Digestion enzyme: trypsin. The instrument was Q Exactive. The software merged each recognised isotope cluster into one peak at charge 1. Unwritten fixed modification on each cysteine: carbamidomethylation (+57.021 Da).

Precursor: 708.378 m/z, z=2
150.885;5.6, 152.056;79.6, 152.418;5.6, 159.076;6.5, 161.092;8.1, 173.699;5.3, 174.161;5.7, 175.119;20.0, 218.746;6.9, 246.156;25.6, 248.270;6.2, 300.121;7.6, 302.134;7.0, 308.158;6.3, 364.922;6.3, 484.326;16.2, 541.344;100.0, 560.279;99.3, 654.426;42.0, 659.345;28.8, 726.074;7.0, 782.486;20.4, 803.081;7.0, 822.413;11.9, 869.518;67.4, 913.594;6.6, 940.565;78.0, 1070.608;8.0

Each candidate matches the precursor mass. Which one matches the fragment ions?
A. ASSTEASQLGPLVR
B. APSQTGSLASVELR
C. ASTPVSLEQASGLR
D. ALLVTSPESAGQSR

Answer: A, ASSTEASQLGPLVR. b and y ion matches: 8 for A, 1 for B, 2 for C and 1 for D.

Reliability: very strong
Assigned peaks: 175.119 = y1, 484.326 = y4, 541.344 = y5, 654.426 = y6, 782.486 = y7, 869.518 = y8, 940.565 = y9, 159.076 = b2, 302.134 = int TEA